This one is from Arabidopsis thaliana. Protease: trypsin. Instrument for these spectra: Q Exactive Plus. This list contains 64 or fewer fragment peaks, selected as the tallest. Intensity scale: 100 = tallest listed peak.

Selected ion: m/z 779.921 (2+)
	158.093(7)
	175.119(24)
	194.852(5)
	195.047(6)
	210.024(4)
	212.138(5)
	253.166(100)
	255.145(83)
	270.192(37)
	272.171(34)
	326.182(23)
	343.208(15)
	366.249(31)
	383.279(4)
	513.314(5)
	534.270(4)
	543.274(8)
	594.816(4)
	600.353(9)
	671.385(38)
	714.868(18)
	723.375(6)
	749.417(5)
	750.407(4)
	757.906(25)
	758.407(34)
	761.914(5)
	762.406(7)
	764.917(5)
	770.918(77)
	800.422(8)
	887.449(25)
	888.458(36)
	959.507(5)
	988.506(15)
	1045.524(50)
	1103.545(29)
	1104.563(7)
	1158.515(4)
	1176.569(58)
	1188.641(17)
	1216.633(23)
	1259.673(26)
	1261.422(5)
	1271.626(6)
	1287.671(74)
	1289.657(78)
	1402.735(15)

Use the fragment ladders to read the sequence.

The precursor m/z of 779.921 at charge 2+ translates to a neutral mass of 1557.827 Da.

Start at 19.018 (water plus a proton) and follow the y series from the C-terminus:
y1 175.119: +156.101 = R
y2 272.171: +97.052 = P
y3 343.208: +71.037 = A
y5 513.314: +170.106 = a gap that fits A + V, or G + L/I (order open)
y6 600.353: +87.039 = S
y7 671.385: +71.032 = A
y8 800.422: +129.037 = E
y9 887.449: +87.027 = S
y10 988.506: +101.057 = T
y11 1045.524: +57.018 = G
y12 1176.569: +131.045 = M
y13 1289.657: +113.088 = L/I
Last y ion to whole peptide (MH+): 269.18 = a gap that fits L/I + R (order open)

Here is the b series, read from the N-terminus and starting from a proton (1.007):
b2 270.192: +269.185 = a gap that fits L/I + R (order open)
b3 383.279: +113.087 = L/I
b ion 888.458: +505.179 = unidentified residues
b ion 959.507: +71.049 = A
b ion 1103.545: +144.038 = a gap that fits G + S (order open)
b ion 1216.633: +113.088 = L/I
b ion 1287.671: +71.038 = A
What is left from the last b ion to MH+ less water: 253.15 = a gap that fits P + R (order open)

Across the two ladders, b 1103.545 to the complement of y 513.314: 57.02 = G

Together the steps give [269.185]LMGTSEASGLAPR, with each open stretch written as its mass. Leu and Ile weigh the same, so both are written L.

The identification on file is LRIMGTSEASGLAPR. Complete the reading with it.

- LR: calculated 269.185, observed 269.185
Calculated mass 1557.830 Da; observed 1557.827 Da.

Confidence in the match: 0.99
Assignments:
253.166	b(2)-NH3
255.145	y(2)-NH3
1289.657	y(13)
770.918	precursor-H2O++
1287.671	b(13)
1176.569	y(12)
1045.524	y(11)
671.385	y(7)
270.192	b(2)
888.458	b(8)
272.171	y(2)
366.249	b(3)-NH3
1103.545	b(11)
1259.673	a(13)
887.449	y(9)
175.119	y(1)
1216.633	b(12)
326.182	y(3)-NH3
714.868	y(14)-NH3++
1188.641	a(12)
988.506	y(10)
343.208	y(3)
600.353	y(6)
543.274	b(11)-H2O++
800.422	y(8)
158.093	y(1)-NH3
723.375	y(14)++
1271.626	y(13)-H2O
513.314	y(5)
959.507	b(9)
383.279	b(3)